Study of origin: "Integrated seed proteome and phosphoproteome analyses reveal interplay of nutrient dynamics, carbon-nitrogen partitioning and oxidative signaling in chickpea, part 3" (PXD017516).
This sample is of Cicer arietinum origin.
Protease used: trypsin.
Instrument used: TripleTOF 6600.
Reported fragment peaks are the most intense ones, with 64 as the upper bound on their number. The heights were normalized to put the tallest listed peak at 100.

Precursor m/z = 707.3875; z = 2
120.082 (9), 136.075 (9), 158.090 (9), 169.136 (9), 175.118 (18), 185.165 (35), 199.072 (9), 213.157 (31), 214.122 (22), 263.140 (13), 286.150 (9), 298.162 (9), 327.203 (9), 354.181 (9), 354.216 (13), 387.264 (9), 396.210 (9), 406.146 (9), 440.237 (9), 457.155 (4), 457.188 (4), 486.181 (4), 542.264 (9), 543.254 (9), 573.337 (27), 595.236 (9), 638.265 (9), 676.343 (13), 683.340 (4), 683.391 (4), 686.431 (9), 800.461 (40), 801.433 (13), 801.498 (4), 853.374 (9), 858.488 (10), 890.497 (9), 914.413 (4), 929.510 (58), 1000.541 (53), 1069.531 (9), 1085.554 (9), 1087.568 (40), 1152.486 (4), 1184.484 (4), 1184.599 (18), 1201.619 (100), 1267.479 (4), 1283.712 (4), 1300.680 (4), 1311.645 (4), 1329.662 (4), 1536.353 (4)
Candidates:
* IVNSAENLGEVLR (secure, 99%)
Modified residues: none | Formula: C60H104N18O21 | Share of listed intensity explained: 60%
Fragment matches: 175.118 -> y1, 387.264 -> y3, 573.337 -> y5, 686.431 -> y6, 800.461 -> y7, 929.510 -> y8, 1000.541 -> y9, 1087.568 -> y10, 1201.619 -> y11, 1300.680 -> y12, 213.157 -> b2, 327.203 -> b3, 158.090 -> y1-NH3, 1184.599 -> y11-NH3, 185.165 -> a2